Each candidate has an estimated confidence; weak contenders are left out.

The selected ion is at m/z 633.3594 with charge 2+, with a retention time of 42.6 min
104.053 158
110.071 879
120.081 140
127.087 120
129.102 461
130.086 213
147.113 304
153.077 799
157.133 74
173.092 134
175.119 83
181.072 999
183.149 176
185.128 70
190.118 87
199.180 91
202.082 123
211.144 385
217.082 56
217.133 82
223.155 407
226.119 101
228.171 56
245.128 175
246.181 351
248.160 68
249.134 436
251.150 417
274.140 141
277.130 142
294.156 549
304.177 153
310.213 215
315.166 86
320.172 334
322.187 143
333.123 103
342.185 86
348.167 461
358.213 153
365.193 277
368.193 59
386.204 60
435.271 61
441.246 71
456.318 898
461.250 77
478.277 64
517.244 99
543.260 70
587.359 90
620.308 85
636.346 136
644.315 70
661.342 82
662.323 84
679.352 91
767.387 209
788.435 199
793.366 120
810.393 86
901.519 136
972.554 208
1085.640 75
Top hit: (carb)-HLAISNMPLVK
Confidence in the match: 99%
Chemical formula: C56H96N16O15S; Precursor mass error: +6.4 ppm; Intensity explained: 64%; Protein match: Endoplasmic reticulum aminopeptidase 1 (ERAP1, Q9NZ08); Protein positions: 213-223; Species: Homo sapiens; Neutral mass: 1264.704 Da
Fragment assignments: 104.053 = Imm-M | 110.071 = Imm-H | 129.102 = y1-H2O | 130.086 = y1-NH3 | 147.113 = y1 | 153.077 = a1 | 157.133 = internal LA-CO | 181.072 = b1 | 183.149 = internal PL-CO | 185.128 = internal LA | 202.082 = internal SN | 211.144 = internal PL | 228.171 = y2-H2O | 246.181 = y2 | 294.156 = b2 | 310.213 = internal PLV | 315.166 = internal ISN | 333.123 = internal SNM | 342.185 = internal MPL | 365.193 = b3 | 386.204 = y7-NH3²⁺ | 456.318 = y4 | 478.277 = b4 | 587.359 = y5 | 661.342 = b6-H2O | 662.323 = b6-NH3 | 679.352 = b6 | 788.435 = y7 | 793.366 = b7-NH3 | 810.393 = b7 | 901.519 = y8 | 972.554 = y9 | 1085.640 = y10

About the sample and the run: Sample from Homo sapiens. Experimental condition: clinical group: histologically normal; time: adult; material: CD4+ T cells; extract: basic reversed-phase peptide fractionation; method: basic reversed-phase fractionation, LTQ Orbitrap Velos; fraction: 15. The proteins were cleaved with trypsin. Fragmentation type: HCD.